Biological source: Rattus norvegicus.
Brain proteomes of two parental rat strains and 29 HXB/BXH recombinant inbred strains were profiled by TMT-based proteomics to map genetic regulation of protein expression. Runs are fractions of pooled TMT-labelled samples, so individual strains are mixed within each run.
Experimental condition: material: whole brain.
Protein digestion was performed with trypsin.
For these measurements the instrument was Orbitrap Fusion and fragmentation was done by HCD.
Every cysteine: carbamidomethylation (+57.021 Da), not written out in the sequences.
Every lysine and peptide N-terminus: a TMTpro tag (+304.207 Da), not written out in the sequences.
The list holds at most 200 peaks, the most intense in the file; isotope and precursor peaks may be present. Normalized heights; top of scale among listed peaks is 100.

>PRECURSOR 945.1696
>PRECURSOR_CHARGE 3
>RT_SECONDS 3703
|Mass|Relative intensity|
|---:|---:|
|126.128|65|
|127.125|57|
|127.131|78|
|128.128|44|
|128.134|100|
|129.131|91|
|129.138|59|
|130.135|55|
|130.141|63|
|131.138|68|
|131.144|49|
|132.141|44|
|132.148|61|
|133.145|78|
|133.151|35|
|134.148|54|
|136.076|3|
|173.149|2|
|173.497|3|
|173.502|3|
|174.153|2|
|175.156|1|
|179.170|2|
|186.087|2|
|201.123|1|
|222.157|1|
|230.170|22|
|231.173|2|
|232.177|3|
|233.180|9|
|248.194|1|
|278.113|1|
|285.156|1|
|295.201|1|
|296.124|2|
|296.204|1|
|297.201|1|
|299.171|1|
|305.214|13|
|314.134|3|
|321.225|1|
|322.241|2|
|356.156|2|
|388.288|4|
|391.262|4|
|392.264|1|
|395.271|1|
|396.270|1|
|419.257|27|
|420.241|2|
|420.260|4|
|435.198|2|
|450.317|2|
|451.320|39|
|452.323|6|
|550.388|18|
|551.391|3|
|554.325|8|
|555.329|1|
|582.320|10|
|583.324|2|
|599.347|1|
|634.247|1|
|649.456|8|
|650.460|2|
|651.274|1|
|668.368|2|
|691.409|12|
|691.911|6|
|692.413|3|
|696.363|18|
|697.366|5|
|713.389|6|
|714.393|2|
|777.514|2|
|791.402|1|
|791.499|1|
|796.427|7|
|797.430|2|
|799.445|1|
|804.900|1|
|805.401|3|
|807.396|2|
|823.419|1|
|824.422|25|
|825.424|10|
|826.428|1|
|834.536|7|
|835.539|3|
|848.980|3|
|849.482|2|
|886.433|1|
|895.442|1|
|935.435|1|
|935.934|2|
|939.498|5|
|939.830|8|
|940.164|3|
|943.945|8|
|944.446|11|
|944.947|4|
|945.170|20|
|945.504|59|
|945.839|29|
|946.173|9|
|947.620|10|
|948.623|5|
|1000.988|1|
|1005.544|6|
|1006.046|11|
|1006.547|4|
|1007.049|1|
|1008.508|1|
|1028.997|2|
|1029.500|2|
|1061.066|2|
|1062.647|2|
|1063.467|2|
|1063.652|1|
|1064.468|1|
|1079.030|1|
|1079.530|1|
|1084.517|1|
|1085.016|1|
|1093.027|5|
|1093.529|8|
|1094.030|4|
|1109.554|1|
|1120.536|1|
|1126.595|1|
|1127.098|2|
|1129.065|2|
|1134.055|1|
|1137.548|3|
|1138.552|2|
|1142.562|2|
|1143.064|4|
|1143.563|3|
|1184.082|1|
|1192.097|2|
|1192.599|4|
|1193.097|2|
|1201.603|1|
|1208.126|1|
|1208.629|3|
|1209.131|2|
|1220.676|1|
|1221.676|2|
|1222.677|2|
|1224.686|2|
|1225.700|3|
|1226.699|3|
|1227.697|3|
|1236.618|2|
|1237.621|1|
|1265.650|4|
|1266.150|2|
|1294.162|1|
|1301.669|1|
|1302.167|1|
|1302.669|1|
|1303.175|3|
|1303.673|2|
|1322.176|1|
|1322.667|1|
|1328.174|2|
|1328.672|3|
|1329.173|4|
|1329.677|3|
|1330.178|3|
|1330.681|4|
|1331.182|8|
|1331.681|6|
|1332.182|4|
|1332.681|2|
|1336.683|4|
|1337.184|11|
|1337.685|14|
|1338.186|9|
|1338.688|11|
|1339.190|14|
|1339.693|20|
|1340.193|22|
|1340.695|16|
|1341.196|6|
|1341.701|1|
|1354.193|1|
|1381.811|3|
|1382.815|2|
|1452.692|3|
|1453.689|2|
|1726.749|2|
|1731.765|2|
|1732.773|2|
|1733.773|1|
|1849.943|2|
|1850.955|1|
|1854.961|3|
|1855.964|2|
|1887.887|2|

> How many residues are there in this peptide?
It contains 19 residues.

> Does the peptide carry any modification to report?
No modification to report.

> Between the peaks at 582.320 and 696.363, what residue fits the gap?
A difference of 114.043 is observed; it matches asparagine (N), residue mass 114.043.

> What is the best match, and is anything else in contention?
NYNQPSEVTDRYDLGQVVK (99%)

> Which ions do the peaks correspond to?
128.134 reporter ion | 129.131 reporter ion | 133.145 reporter ion | 127.131 reporter ion | 131.138 reporter ion | 126.128 reporter ion | 130.141 reporter ion | 132.148 reporter ion | 129.138 reporter ion | 945.504 precursor+++ M+1 | 127.125 reporter ion | 130.135 reporter ion | 134.148 reporter ion | 131.144 reporter ion | 132.141 reporter ion | 128.128 reporter ion | 451.320 y1 | 133.151 reporter ion | 945.839 precursor+++ M+2 | 419.257 b1 | 824.422 b4 | 945.170 precursor+++ | 696.363 b3 | 550.388 y2 | 305.214 intact tag | 691.409 y9++ | 1006.046 y15++ M+1 | 582.320 b2 | 825.424 b4 M+1 | 947.620 y6 | 946.173 precursor+++ M+3 | 649.456 y3 | 939.830 precursor-NH3+++ M+1 | 1093.529 b16++ M+1 | 554.325 a2 | 796.427 a4 | 834.536 y5 | 1005.544 y15++ | 713.389 y16+++ | 691.911 y9++ M+1 | 452.323 y1 M+1 | 939.498 precursor-NH3+++ | 1093.027 b16++ | 697.366 b3 M+1 | 948.623 y6 M+1 | 1192.599 b18++ M+1 | 391.262 a1 | 1006.547 y15++ M+2 | 1143.064 b17++ M+1 | 420.260 b1 M+1 | 1094.030 b16++ M+2 | 1137.548 b7 | 940.164 precursor-NH3+++ M+2 | 1227.697 y8 M+2 | 1143.563 b17++ M+2 | 551.391 y2 M+1 | 848.980 y12++ | 136.076 immonium Y | 835.539 y5 M+1 | 1381.811 y9 | 1225.700 y8 | 1208.629 a8 | 1226.699 y8 M+1 | 1452.692 b10 | 805.401 b11++ M+1 | 692.413 y9++ M+2 | 314.134 int PSE | 797.430 a4 M+1 | 1127.098 y17++ M+1 | 650.460 y3 M+1 | 668.368 a3 | 1138.552 b7 M+1 | 1062.647 y7 | 849.482 y12++ M+1 | 1193.097 b18++ M+2 | 777.514 y4 | 807.396 b4-NH3 | 1142.562 b17++ | 1453.689 b10 M+1 | 435.198 int DRY | 186.087 int GQ | 1382.815 y9 M+1 | 296.124 int PSE-H2O | 1029.500 b15++ M+1 | 1061.066 y16-NH3++ | 583.324 b2 M+1 | 935.934 b13-NH3++ M+1 | 1192.097 b18++ | 1028.997 b15++ | 1236.618 b8 | 799.445 y11++ | 826.428 b4 M+2 | 555.329 a2 M+1 | 278.113 int YN | 804.900 b11++ | 1085.016 b16-NH3++ M+1 | 201.123 int VT | 1208.126 y18++ | 299.171 int LGQ | 285.156 int GQV | 1008.508 b6 | 1126.595 y17++ | 1109.554 a7 | 935.435 b13-NH3++ | 1237.621 b8 M+1 | 886.433 b12++ | 1134.055 b17-NH3++ | 1063.652 y7 M+1 | 1084.517 b16-NH3++ | 392.264 a1 M+1 | 1007.049 y15++ M+3